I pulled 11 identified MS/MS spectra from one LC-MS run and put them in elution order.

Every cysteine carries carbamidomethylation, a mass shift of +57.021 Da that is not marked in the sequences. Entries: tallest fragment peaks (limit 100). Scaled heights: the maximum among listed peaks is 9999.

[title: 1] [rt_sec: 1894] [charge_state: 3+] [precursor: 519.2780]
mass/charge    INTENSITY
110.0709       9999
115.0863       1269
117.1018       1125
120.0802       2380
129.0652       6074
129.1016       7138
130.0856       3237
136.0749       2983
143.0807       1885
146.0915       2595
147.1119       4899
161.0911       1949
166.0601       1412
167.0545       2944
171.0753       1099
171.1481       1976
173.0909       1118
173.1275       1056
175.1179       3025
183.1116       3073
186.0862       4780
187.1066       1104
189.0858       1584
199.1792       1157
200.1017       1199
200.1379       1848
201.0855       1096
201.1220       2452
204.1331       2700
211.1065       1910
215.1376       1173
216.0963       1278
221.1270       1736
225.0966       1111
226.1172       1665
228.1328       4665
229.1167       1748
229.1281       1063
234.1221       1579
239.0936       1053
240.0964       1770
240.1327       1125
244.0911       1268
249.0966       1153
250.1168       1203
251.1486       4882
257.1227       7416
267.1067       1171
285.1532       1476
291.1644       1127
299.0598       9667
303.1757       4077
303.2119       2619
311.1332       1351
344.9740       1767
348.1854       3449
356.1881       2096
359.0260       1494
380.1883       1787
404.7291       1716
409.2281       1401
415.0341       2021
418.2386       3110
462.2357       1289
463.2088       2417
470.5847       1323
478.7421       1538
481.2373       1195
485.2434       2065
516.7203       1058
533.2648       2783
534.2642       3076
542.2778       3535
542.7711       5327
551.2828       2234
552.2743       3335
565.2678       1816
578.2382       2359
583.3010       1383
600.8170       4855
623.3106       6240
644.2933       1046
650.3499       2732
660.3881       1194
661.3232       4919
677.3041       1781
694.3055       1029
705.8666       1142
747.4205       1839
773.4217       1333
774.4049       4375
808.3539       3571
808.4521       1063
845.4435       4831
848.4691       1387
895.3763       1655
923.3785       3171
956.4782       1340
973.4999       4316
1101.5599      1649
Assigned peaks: 129.07: b2 | 129.10: y1-H2O | 130.09: y1-NH3 | 147.11: y1 | 229.13: a3 | 240.10: b3-NH3 | 257.12: b3 | 285.15: int(GQV) | 303.21: y2 | 356.19: b4 | 418.24: y3 | 478.74: y8-NH3++ | 533.26: y4 | 542.28: y9-H2O++ | 542.77: y9-NH3++ | 551.28: y9++ | 600.82: y10++ | 644.29: y5-NH3 | 650.35: y11++ | 661.32: y5 | 705.87: y12-NH3++ | 774.40: y6 | 845.44: y7 | 956.48: y8-NH3 | 973.50: y8 | 1101.56: y9
Sequence: AGQVVQQALQDDRK (confident)
Modifications: none
Protein match: Inositol-1-monophosphatase (IMPA1, A0A671Z4X4)
Order not fixed by the main ion series: A1-G2
Likely interfering peptide: LHETAAM[Oxidation]AAQHSMVDDGSGK, 4+, precursor 518.74. Ions: 204.13: y2 | 251.15: b2 | 291.16: y3 | 348.19: y4 | 380.19: b3 | 463.21: y5 | 481.24: b4 | 552.27: b5 | 578.24: y6 | 623.31: b6 | 677.30: y7 | 895.38: y9

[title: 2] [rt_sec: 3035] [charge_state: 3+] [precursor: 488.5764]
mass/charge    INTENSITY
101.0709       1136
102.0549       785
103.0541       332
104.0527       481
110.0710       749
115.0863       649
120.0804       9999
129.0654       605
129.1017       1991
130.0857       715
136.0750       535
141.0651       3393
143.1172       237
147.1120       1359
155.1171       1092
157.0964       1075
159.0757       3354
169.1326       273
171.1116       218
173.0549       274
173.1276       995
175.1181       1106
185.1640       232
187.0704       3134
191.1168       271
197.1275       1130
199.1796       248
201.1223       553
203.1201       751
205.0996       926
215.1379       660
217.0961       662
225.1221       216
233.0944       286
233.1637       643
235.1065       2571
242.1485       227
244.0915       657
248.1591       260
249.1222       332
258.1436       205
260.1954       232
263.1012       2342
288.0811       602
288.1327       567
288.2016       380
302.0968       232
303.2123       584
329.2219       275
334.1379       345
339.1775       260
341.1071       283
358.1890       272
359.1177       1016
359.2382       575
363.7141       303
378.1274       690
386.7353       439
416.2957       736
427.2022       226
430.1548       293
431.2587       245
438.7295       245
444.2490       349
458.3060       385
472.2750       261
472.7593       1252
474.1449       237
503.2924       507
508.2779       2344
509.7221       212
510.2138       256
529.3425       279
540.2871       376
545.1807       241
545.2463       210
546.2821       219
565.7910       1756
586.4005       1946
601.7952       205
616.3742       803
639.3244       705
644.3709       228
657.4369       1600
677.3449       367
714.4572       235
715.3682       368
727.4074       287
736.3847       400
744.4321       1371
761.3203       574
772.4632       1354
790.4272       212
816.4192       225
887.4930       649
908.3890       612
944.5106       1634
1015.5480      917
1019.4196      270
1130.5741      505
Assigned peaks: 101.07: int(AG-CO) | 120.08: immonium F | 129.07: int(AG) | 129.10: y1-H2O | 130.09: y1-NH3 | 143.12: int(AV-CO) | 147.11: y1 | 159.08: a2 | 171.11: int(AV) | 173.05: int(GD) | 187.07: b2 | 235.11: int(DF-CO) | 242.15: int(AVA) | 244.09: int(DAG) | 263.10: int(DF) | 288.08: int(GDD) | 302.10: int(DDA) | 303.21: y2 | 329.22: y6++ | 334.14: b3 | 359.12: int(DAGD) | 378.13: int(DFD) | 386.74: y7++ | 416.30: y3 | 444.25: y8++ | 472.76: y9++ | 508.28: y10++ | 565.79: y11++ | 586.40: y5 | 639.32: y12++ | 657.44: y6 | 772.46: y7 | 887.49: y8 | 944.51: y9 | 1015.55: y10 | 1130.57: y11
Sequence: ADFDAGDDAVALRK (confident)
Modifications: none
Protein match: Annexin (ANXA3, A0A671XI51)
Order not fixed by the main ion series: A1-D2, V10-A11

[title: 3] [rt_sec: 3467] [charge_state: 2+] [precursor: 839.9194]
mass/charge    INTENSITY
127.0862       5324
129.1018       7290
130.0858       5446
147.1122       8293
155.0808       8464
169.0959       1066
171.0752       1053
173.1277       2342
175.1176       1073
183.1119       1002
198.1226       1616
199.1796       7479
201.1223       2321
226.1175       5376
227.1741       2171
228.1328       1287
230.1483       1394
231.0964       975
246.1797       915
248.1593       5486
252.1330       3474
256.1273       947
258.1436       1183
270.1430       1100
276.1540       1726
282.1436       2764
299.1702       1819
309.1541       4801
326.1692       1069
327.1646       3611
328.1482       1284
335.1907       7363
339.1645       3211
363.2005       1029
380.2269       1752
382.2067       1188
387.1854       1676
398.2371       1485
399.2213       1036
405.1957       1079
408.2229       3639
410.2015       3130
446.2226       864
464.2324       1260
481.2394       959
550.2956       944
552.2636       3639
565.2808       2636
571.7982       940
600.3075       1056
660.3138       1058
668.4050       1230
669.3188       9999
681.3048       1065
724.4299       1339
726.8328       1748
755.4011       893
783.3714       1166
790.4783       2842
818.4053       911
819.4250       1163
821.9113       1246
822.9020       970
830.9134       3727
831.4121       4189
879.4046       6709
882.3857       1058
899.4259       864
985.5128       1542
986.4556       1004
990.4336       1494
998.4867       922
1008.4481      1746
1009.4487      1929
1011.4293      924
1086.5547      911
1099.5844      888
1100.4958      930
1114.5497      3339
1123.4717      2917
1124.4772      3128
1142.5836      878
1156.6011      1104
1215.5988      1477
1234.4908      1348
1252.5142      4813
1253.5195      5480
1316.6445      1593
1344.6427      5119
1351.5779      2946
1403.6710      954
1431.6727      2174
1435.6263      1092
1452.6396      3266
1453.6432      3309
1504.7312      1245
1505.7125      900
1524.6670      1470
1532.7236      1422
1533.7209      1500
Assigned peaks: 129.10: y1-H2O | 130.09: y1-NH3 | 147.11: y1 | 199.18: a2 | 227.17: b2 | 230.15: y2-H2O | 248.16: y2 | 335.19: y3 | 399.22: b4 | 446.22: y4-H2O | 464.23: y4 | 565.28: y5 | 660.31: y12-H2O++ | 668.41: b6 | 669.32: y12++ | 726.83: y13++ | 783.37: y14++ | 830.91: parent-H2O++ | 831.41: parent-H2O++ M+1 | 882.39: y8 | 985.51: b9 | 1011.43: y9 | 1086.55: a10 | 1114.55: b10 | 1215.60: b11 | 1316.64: a12 | 1344.64: b12 | 1403.67: a13 | 1431.67: b13 | 1435.63: y13-NH3 | 1504.73: a14 | 1532.72: b14 | 1533.72: b14 M+1
Sequence: LIDGLREGMETESTK (confident)
Modifications: none
Protein match: Envoplakin-like (LOC115575925, A0A671U1Y1)
Order not fixed by the main ion series: L5-R6, G8-M9
Likely interfering peptide: GPATVEDEPTEFEEK, 2+, precursor 839.38. Ions: 155.08: b2 | 226.12: b3 | 276.15: y2 | 327.16: b4 | 405.20: y3 | 552.26: y4 | 681.30: y5 | 879.40: y7 | 1008.45: y8 | 1123.47: y9 | 1252.51: y10 | 1351.58: y11 | 1452.64: y12

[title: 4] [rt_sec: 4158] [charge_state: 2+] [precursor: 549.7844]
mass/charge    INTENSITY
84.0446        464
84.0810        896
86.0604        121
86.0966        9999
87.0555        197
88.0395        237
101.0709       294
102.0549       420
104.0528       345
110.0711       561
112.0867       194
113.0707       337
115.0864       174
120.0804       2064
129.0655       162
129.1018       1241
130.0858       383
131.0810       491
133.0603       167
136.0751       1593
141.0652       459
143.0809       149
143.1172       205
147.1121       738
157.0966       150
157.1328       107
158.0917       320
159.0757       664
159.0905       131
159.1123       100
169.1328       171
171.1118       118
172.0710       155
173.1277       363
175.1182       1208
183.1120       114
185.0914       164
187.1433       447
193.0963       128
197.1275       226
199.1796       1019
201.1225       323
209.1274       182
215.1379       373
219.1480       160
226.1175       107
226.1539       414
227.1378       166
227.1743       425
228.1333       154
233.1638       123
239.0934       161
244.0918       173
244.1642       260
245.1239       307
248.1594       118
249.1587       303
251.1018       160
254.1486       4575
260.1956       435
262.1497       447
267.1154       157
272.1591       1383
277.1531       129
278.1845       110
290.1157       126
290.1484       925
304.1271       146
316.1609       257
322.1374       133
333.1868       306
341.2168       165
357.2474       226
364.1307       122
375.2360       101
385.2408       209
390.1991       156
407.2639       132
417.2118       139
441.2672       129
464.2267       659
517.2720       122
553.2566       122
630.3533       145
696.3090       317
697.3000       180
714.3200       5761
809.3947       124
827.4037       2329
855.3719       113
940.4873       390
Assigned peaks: 86.10: immonium L/I | 104.05: immonium M | 112.09: immonium R-NH3 | 131.08: a2 | 136.08: immonium Y | 141.07: b2-H2O | 158.09: y1-NH3 | 159.08: b2 | 175.12: y1 | 187.14: int(TL-CO) | 197.13: int(TL-H2O) | 199.18: int(LL-CO) | 215.14: int(TL) | 227.17: int(LL) | 244.16: a3 | 245.12: y2-NH3 | 249.16: int(LY-CO) | 251.10: int(YS) | 254.15: b3-H2O | 262.15: y2 | 272.16: b3 | 277.15: int(LY) | 290.12: int(SMA) | 316.16: y3-NH3 | 333.19: y3 | 357.25: a4 | 385.24: b4 | 464.23: y4 | 696.31: y6-H2O | 697.30: y6-NH3 | 714.32: y6 | 809.39: y7-H2O | 827.40: y7 | 940.49: y8
Sequence: GTLLYSMASR (confident)
Modifications: none
Protein match: Glutamine--tRNA ligase (QARS1, A0A671WX03)
Order not fixed by the main ion series: G1-T2, Y5-S6

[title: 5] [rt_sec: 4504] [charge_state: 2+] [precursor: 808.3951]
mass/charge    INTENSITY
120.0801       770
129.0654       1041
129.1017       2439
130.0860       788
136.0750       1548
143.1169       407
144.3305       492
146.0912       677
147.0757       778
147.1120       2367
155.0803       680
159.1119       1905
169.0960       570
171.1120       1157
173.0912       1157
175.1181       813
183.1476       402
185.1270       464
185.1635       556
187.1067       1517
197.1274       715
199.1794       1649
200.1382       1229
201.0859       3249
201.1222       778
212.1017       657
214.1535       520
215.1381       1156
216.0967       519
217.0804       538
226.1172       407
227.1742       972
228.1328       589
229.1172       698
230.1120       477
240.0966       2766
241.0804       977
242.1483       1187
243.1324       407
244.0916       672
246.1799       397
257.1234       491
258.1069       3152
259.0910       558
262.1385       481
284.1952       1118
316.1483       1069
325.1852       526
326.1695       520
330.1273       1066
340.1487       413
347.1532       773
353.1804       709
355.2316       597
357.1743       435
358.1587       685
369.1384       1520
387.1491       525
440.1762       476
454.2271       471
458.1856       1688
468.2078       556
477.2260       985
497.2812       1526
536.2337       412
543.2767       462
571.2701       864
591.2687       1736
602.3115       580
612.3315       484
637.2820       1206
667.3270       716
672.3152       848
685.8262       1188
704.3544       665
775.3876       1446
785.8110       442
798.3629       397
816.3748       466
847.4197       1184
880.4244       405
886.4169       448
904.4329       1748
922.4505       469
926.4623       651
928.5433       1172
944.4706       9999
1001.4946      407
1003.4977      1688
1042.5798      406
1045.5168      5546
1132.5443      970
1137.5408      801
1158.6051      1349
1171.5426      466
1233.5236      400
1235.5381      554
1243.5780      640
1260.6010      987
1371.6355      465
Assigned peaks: 129.10: y1-H2O | 130.09: y1-NH3 | 147.11: y1 | 173.09: a2 | 201.09: b2 | 330.13: b3 | 369.14: int(EEQ-H2O) | 387.15: int(EEQ) | 440.18: b4-H2O | 458.19: b4 | 536.23: y4 | 543.28: a5 | 571.27: b5 | 637.28: y5 | 667.33: int(PPITEE) | 672.32: b6 | 847.42: y7 | 926.46: y8-H2O | 944.47: y8 | 1045.52: y9 | 1158.61: y10
Sequence: AEEQITPPITEEMK (confident)
Modifications: none
Protein match: TATA element modulatory factor 1 (TMF1, A0A671V7W7)
Order not fixed by the main ion series: A1-E2, P8-I9, E11-M13
Likely interfering peptide: LLQQEVEAINGSADK, 2+, precursor 807.92. Ions: 227.17: b2 | 262.14: y2 | 355.23: b3 | 477.23: y5 | 591.27: y6 | 612.33: b5 | 704.35: y7 | 775.39: y8 | 904.43: y9 | 1003.50: y10 | 1132.54: y11 | 1260.60: y12

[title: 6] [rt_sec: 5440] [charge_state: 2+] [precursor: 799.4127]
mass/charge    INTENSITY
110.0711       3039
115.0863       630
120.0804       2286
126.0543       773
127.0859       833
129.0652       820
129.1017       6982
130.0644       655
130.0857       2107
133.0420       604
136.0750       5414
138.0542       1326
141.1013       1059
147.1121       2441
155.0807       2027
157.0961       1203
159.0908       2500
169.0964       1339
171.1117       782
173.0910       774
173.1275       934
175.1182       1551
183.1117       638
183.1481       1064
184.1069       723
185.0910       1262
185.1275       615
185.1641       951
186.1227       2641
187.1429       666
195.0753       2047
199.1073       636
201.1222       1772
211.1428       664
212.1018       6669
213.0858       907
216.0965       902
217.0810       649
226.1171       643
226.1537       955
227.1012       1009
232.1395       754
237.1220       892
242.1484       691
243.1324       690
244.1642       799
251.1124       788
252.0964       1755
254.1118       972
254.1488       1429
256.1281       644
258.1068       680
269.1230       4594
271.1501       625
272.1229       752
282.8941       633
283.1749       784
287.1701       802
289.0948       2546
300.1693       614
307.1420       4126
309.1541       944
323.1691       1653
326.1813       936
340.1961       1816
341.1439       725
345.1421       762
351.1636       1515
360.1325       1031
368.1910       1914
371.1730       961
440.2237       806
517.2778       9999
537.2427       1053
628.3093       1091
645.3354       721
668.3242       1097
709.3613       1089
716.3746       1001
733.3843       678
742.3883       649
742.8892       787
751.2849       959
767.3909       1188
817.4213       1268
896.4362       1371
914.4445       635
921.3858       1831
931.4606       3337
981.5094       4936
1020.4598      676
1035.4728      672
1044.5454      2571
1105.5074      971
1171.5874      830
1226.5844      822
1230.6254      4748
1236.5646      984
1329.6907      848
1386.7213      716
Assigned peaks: 129.10: y1-H2O | 130.09: y1-NH3 | 133.04: immonium C(cam) | 147.11: y1 | 159.09: immonium W | 184.11: a2 | 195.08: b2-NH3 | 212.10: b2 | 251.11: b3-H2O | 252.10: b3-NH3 | 254.15: int(PGV) | 269.12: b3 | 307.14: y2 | 340.20: a4 | 351.16: b4-NH3 | 368.19: b4 | 371.17: int(PLC) | 440.22: int(PGVW) | 517.28: y4 | 537.24: b5-NH3 | 628.31: y5-NH3 | 645.34: y5 | 716.37: y6 | 733.38: y13-H2O++ | 742.39: y13++ | 742.89: y13++ M+1 | 817.42: y7 | 931.46: y8 | 1044.55: y9 | 1230.63: y10 | 1329.69: y11 | 1386.72: y12
Sequence: NPGVWLNTAQPLCK (confident)
Modifications: only the fixed ones
Protein match: Methyl-CpG binding domain protein 3a (MBD3, A0A671WLH7)
Order not fixed by the main ion series: P11-L12

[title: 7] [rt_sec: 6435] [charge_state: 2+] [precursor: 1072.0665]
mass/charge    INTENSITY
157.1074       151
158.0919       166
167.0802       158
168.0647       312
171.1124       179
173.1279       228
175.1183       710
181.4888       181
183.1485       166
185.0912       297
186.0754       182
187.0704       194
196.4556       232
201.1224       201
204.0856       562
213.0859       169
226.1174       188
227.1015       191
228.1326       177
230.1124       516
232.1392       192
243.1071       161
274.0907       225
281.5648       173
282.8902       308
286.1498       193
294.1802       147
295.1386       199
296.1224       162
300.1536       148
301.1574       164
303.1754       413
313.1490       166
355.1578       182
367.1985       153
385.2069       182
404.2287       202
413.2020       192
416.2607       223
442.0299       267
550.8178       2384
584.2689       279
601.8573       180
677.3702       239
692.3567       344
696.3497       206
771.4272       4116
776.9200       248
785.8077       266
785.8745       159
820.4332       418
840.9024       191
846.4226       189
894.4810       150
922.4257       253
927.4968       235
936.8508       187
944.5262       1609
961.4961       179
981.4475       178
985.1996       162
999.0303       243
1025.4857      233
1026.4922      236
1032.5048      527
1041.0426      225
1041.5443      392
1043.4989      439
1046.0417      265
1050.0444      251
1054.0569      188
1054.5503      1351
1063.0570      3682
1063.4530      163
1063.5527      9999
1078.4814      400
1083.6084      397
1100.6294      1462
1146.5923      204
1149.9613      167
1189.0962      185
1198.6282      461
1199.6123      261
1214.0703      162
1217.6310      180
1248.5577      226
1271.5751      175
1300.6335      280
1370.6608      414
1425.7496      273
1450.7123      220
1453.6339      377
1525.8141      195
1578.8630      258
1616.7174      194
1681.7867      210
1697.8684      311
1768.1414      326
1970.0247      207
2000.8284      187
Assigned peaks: 157.11: y1-H2O | 158.09: y1-NH3 | 171.11: int(GI) | 173.13: int(TV-CO) | 175.12: y1 | 201.12: int(TV) | 213.09: b2-NH3 | 228.13: int(NI) | 230.11: b2 | 232.14: y2 | 286.15: y3-NH3 | 303.18: y3 | 313.15: b3-H2O | 413.20: b4-NH3 | 416.26: y4 | 550.82: y10++ | 584.27: b6-H2O | 677.37: y6 | 771.43: y14++ | 820.43: y15-NH3++ | 927.50: y9-NH3 | 944.53: y9 | 999.03: y19-H2O++ | 1025.49: b10-H2O | 1026.49: b10-H2O M+1 | 1043.50: b10 | 1063.06: parent-H2O++ | 1063.55: parent-NH3++ | 1083.61: y10-NH3 | 1100.63: y10 | 1198.63: y11-NH3 | 1425.75: y13-NH3
Sequence: QTTVGDVNIDRPGIFNIAGR (probable)
Modifications: none
Protein match: Diazepam binding inhibitor, acyl-CoA binding protein (LOC115576979, A0A671YYQ8)
Order not fixed by the main ion series: Q1-T2, T3-D6, V7-D10, P12-I14, F15-N16

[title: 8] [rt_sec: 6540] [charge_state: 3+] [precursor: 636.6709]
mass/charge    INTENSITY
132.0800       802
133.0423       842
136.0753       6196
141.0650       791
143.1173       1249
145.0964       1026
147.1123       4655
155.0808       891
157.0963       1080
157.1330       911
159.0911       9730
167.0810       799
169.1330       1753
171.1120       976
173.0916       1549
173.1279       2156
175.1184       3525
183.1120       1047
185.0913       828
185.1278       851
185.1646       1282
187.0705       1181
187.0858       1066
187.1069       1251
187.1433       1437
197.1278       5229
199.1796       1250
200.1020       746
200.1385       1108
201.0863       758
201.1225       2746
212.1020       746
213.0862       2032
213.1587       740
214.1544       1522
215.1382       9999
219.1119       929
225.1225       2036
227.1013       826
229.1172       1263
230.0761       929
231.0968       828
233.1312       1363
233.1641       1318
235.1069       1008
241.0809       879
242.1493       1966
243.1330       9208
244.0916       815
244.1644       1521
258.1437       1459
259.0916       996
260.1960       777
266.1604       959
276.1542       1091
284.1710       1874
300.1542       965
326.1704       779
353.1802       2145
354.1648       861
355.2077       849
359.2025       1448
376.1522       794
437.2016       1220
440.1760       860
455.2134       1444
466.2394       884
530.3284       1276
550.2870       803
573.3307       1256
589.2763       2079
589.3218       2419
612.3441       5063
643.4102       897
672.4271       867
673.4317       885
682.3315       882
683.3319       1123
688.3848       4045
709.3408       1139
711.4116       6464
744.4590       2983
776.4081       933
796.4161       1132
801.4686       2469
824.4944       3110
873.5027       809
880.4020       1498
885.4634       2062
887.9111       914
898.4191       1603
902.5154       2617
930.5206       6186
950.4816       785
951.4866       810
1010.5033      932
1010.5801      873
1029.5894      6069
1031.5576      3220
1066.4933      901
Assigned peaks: 147.11: y1 | 159.09: immonium W | 214.15: a2 | 225.12: b2-NH3 | 242.15: b2 | 258.14: int(GSL) | 266.16: y2-H2O | 284.17: y2 | 353.18: b3-NH3 | 355.21: y3 | 612.34: y6 | 711.41: y7 | 824.49: y8 | 898.42: b8 | 1010.58: y9 | 1066.49: b9-H2O
Sequence: QLQAQEEAWIVGSLAHK (confident)
Modifications: none
Protein match: Trifunctional purine biosynthetic protein adenosine-3 (GART, A0A671XRT1)
Order not fixed by the main ion series: Q1-L2, Q3-A8, G12-L14

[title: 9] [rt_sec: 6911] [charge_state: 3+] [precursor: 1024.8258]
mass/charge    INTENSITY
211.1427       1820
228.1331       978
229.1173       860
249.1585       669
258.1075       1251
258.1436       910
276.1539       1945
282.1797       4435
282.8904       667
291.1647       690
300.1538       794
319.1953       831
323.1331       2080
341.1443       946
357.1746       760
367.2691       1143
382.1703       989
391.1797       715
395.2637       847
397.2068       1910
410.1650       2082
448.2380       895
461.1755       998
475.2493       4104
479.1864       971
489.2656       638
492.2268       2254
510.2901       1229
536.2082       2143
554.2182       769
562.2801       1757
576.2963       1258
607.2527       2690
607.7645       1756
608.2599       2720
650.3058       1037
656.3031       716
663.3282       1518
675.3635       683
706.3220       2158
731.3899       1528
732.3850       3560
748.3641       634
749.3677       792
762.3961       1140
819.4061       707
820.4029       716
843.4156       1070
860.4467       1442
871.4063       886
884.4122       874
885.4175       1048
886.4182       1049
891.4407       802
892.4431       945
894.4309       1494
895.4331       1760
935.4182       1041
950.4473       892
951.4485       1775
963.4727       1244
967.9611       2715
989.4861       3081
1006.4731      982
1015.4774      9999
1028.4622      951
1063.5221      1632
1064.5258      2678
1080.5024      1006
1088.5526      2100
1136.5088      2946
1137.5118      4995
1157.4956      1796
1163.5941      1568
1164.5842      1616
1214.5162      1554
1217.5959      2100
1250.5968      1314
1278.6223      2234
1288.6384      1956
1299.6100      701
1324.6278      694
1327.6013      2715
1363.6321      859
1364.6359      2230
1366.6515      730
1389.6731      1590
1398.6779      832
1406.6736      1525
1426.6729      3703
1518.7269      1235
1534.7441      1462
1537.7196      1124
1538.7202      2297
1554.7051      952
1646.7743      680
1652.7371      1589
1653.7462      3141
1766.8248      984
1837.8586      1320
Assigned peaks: 258.11: int(AEG) | 300.15: b3 | 319.20: y3 | 357.17: int(VQE) | 448.24: y4 | 576.30: y5 | 607.76: b11++ | 675.36: y6 | 732.39: y7 | 843.42: y8-NH3 | 860.45: y8 | 989.49: y9 | 1028.46: b9 | 1088.55: y10 | 1157.50: b10 | 1214.52: b11 | 1217.60: y11 | 1288.64: y12 | 1299.61: a12 | 1327.60: b12 | 1389.67: y13 | 1398.68: a13 | 1426.67: b13 | 1518.73: y14 | 1537.72: b14-NH3 | 1646.77: y15 | 1766.82: b16-H2O | 1837.86: b17-H2O
Sequence: VAEEDERQAEGLVQETAEVEQGVQETAK (confident)
Modifications: none
Protein match: NAD(P)H oxidoreductase RTN4IP1, mitochondrial (LOC115573975, A0A671WCM4)
Order not fixed by the main ion series: V1-E3, E4-A9, T26-K28
Likely interfering peptide: QPNSSGLNIGEMIVDTDEK, 2+, precursor 1023.99. Ions: 276.15: y2 | 391.18: y3 | 492.23: y4 | 607.25: y5 | 706.32: y6 | 819.41: y7 | 950.45: y8 | 1136.51: y10 | 1363.63: y12

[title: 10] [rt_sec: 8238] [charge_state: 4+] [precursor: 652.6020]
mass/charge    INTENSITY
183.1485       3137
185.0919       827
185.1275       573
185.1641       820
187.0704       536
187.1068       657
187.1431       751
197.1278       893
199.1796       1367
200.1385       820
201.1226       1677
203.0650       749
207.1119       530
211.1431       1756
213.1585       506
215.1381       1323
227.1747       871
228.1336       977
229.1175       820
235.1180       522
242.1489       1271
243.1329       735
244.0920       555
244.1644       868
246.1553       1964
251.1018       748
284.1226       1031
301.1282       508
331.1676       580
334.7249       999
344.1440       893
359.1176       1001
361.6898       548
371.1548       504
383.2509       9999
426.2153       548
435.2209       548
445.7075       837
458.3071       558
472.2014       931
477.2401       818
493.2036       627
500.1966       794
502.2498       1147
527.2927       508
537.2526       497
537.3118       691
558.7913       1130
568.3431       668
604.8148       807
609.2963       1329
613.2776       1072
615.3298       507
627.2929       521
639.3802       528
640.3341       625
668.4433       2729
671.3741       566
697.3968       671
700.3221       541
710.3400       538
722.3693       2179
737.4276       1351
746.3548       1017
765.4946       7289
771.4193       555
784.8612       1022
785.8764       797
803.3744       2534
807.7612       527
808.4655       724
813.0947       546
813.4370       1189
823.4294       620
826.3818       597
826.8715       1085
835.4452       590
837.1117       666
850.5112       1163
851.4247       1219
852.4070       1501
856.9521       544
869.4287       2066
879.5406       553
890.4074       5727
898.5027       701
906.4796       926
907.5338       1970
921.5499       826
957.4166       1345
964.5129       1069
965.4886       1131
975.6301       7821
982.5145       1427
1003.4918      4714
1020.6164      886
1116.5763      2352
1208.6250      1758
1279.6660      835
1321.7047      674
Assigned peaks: 242.15: b3 | 246.16: y2 | 344.14: int(DDI) | 359.12: int(QDD) | 445.71: y8++ | 472.20: int(LQDD) | 502.25: y9++ | 558.79: y10++ | 609.30: y5 | 615.33: y11++ | 697.40: b7 | 746.35: y6 | 785.88: y14-NH3++ | 803.37: y7 | 813.09: y22+++ | 879.54: a9 | 890.41: y8 | 907.53: b9 | 1003.49: y9 | 1020.62: b10 | 1116.58: y10 | 1208.63: b23-NH3++
Sequence: VAAGERLPLLQDDIILSGHSFEAR (confident)
Modifications: none
Protein match: Methylcrotonoyl-CoA carboxylase subunit alpha, mitochondrial (MCCC1, A0A671UIY4)
Order not fixed by the main ion series: V1-A2, G4-L7, P8-L9, Q11-D13, S20-E22, A23-R24

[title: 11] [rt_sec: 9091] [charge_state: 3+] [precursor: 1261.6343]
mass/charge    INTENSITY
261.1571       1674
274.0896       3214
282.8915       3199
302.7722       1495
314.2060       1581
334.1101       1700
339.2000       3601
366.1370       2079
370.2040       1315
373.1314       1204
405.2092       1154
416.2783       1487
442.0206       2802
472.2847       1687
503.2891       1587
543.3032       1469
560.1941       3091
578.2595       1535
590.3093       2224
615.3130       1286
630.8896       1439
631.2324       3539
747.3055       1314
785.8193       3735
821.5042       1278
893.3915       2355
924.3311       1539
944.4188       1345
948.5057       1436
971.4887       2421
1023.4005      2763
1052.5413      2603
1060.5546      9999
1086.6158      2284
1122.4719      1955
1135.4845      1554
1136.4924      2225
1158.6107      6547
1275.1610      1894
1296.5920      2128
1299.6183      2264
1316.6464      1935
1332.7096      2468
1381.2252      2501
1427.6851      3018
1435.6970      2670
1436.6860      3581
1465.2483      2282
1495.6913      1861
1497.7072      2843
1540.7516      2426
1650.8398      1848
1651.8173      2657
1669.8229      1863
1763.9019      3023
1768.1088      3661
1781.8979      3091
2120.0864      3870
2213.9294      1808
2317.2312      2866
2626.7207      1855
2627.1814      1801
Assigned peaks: 314.21: int(VLT) | 339.20: int(PQI) | 370.20: int(QLQ) | 590.31: y5 | 924.33: b9 | 971.49: y8 | 1023.40: b10 | 1060.55: y19++ | 1122.47: b11 | 1158.61: y21++ | 1299.62: y12 | 1427.69: y13 | 1540.75: y14 | 1651.82: y15-NH3 | 1763.90: y16-H2O | 1781.90: y16 | 2120.09: y19
Sequence: AGDSEMFDAVVLTMPVPQILQLQGDVGHMLSVEQK (probable)
Modifications: none
Protein match: Renalase, FAD-dependent amine oxidase (RNLS, A0A671XG29)
Order not fixed by the main ion series: A1-A9, L12-M14, P15-V16, P17-I19, L20-Q21, G24-G27, H28-L30, S31-K35

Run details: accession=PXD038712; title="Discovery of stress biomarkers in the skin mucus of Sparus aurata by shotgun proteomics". The analysed material came from Sparus aurata. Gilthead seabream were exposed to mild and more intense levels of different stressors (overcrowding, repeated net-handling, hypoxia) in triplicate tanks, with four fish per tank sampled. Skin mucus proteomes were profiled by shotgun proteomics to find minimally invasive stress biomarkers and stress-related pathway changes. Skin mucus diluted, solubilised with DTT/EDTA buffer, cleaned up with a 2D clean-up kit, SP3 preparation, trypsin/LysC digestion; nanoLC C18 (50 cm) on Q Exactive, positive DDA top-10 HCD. Recorded for this sample: material: skin mucus; treatment: hypoxia. Digest: trypsin. The mass spectrometer used for acquisition was Q Exactive.